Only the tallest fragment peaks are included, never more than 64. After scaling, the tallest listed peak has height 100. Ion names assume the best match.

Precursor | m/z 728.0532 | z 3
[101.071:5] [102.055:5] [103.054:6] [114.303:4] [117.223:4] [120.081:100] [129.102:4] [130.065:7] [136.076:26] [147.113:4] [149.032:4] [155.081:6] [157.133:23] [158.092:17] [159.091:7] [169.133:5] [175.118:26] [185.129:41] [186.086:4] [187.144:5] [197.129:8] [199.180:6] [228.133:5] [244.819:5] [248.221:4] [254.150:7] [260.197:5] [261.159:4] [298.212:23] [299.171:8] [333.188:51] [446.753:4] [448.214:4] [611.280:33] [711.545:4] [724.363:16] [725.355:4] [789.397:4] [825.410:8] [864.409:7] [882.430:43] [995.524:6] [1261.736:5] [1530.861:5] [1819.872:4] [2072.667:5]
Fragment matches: 175.118 y1; 333.188 y3; 448.214 y4; 611.280 y5; 724.363 y6; 825.410 y7; 882.430 y8; 995.524 y9; 185.129 b2; 298.212 b3; 158.092 y1-NH3; 157.133 a2; 186.086 internal NA; 228.133 internal IN; 261.159 internal FL; 299.171 internal INA; 102.055 immonium E; 120.081 immonium F; 136.076 immonium Y
Ranked matches:
1. ALLINALDESFLGTLYDGTR - 99%
Monoisotopic mass: 2181.1317 Da
Precursor mass error: +2.8 ppm
Bond coverage: 10 of 19
Organism: Homo sapiens
Neutral mass: 2181.138 Da
Residues whose order the peaks leave open: A1-L2, I4-F11, G18-T19

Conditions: In terms of species, the sample is from Homo sapiens. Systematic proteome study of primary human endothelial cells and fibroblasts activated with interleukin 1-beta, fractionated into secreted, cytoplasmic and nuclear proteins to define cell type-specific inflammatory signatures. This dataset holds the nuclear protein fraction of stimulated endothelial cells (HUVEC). Recorded for this sample: strain: HUVEC (primary human umbilical vein endothelial cells); material: endothelial cells; treatment: interleukin 1-beta; extract: nuclear protein fraction; method: label-free DDA, Q Exactive. Protease: trypsin. Fragmentation by HCD.